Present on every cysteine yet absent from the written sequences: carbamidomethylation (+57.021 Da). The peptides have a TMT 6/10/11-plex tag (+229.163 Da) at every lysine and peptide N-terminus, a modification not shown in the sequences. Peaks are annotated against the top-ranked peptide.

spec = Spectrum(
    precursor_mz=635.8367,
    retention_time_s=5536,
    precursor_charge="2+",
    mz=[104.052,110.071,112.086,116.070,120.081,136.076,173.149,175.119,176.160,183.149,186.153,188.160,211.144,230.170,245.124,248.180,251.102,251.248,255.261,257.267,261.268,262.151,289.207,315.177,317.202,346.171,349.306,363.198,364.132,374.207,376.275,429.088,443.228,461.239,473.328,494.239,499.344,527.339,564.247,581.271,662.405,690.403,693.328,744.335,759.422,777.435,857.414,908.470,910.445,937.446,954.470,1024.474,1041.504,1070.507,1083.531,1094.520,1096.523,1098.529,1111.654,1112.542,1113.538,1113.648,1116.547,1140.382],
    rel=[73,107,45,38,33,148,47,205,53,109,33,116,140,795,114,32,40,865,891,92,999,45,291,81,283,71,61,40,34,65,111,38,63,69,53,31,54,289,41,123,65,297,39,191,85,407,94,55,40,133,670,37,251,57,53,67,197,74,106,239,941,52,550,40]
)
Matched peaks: 175.119 [y(1) +R] | 262.151 [y(2) +S] | 363.198 [y(3) +T] | 494.239 [y(4) +M] | 581.271 [y(5) +S] | 744.335 [y(6) +Y] | 857.414 [y(7) +L] | 954.470 [y(8) +P] | 317.202 [b(1) +S] | 527.339 [b(3) +PL] | 690.403 [b(4) +Y] | 777.435 [b(5) +S] | 908.470 [b(6) +M] | 245.124 [y(2)-NH3] | 346.171 [y(3)-NH3] | 564.247 [y(5)-NH3] | 937.446 [y(8)-NH3] | 759.422 [b(5)-H2O] | 289.207 [a(1)] | 499.344 [a(3)] | 662.405 [a(4)] | 374.207 [PLY internal] | 461.239 [PLYS internal] | 693.328 [PLYSMT internal] | 104.052 [immonium M] | 112.086 [immonium R-NH3] | 136.076 [immonium Y] | 230.170 [intact tag]
Peptide: SPLYSMTSR
Estimated probability: 0.99
Formula: C52[13C]4H92N13[15N]O17S; Calculated mass: 1269.6590 Da; Bonds covered: 8 of 8; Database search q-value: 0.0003; Protein match: Outer dense fiber protein 3 (MGAL_10B080979, A0A8B6DGA0); Location: 194-202; Taxon: Mytilus galloprovincialis; Order taken from the database: none

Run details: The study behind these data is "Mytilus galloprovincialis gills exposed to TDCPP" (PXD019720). The origin of the sample is Mytilus galloprovincialis. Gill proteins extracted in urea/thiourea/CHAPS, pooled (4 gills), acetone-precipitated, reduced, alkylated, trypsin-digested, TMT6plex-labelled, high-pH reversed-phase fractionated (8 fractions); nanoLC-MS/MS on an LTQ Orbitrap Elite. Sample details: run type: fraction series; material: gills; mixed conditions: control, solvent control (acetone) and TDCPP 10 µg/L at 7 and 28 days; extract: high pH reversed-phase peptide fraction; fraction: fraction 6. Proteins were subjected to digestion with trypsin. Run on LTQ Orbitrap Elite.